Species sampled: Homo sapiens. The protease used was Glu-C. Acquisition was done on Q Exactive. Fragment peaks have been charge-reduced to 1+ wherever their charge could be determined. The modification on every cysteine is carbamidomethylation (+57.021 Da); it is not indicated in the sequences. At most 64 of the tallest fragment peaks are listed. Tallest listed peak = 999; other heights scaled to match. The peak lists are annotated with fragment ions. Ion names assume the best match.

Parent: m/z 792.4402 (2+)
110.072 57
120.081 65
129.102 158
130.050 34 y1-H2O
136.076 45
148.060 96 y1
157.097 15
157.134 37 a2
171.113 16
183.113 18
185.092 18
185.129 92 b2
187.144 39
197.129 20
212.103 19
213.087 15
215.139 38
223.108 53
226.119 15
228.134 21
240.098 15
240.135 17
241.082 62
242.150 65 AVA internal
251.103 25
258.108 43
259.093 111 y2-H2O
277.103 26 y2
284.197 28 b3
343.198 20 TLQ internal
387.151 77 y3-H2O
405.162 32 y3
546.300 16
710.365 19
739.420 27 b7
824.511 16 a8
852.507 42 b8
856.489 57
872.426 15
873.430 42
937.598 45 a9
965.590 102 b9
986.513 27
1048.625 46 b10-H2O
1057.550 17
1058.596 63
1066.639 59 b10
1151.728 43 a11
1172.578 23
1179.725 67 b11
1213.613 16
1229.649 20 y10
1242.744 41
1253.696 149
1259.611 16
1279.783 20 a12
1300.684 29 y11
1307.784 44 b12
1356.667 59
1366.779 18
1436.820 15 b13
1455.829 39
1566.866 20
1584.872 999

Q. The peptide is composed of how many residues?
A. A total of 14 residues.

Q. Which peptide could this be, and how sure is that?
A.
- LAVANNRIITLQEE [99%]